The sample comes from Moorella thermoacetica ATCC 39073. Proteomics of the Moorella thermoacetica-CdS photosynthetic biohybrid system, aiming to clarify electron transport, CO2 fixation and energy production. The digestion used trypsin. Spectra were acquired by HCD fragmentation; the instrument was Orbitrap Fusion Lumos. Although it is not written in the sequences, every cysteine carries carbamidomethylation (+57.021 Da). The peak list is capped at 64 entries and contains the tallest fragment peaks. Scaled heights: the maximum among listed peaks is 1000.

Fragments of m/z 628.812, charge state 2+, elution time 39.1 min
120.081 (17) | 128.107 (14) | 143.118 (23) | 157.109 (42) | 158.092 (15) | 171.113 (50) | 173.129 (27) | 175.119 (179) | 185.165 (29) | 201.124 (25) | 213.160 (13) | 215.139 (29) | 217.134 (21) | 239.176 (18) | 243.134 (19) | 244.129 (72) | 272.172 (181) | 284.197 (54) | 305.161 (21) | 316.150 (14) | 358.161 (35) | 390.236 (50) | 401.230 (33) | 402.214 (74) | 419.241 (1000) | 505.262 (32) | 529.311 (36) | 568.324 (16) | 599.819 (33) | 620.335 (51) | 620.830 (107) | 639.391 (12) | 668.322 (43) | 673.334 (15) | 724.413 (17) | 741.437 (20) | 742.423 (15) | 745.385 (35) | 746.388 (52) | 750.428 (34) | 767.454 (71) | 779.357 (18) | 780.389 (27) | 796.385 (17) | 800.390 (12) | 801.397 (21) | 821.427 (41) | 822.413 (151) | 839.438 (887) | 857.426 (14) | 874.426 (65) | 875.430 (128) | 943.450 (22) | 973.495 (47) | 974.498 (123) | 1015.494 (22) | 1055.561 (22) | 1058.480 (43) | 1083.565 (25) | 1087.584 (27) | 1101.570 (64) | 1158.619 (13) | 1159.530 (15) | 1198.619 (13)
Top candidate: no confident match
Observed mass: 1255.609 Da